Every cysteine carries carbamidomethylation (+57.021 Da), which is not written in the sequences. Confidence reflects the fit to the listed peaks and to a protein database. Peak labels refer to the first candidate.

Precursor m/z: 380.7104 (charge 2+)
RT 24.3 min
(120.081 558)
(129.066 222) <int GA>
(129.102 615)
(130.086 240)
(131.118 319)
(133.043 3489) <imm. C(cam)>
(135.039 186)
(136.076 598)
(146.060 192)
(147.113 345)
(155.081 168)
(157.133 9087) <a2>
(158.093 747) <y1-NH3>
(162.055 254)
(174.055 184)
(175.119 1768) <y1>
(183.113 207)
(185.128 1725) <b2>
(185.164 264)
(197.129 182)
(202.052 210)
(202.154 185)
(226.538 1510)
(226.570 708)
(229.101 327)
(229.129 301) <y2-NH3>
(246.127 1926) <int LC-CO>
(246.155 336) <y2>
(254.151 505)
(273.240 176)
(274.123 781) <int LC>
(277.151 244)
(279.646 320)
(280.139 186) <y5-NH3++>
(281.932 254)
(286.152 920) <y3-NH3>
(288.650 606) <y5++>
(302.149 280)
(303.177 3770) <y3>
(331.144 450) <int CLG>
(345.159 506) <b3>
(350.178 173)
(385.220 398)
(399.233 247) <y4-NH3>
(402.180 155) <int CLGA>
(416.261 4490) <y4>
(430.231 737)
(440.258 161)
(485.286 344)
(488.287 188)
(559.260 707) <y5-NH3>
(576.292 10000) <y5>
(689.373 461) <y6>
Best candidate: ALCLGAR
Confidence: very high, 99%
Mods: only the fixed ones
Molecular formula: C31H57N11O9S
Precursor mass error: +0.1 ppm
Matched intensity: 80%
Precursor neutral mass: 759.406 Da
Stretches of unproven order: none

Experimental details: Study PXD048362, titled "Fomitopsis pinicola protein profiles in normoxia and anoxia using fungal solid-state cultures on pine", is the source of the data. In terms of species, the sample is from Fomitopsis pinicola. Cleaved with trypsin. Acquisition instrument: Orbitrap Exploris 480.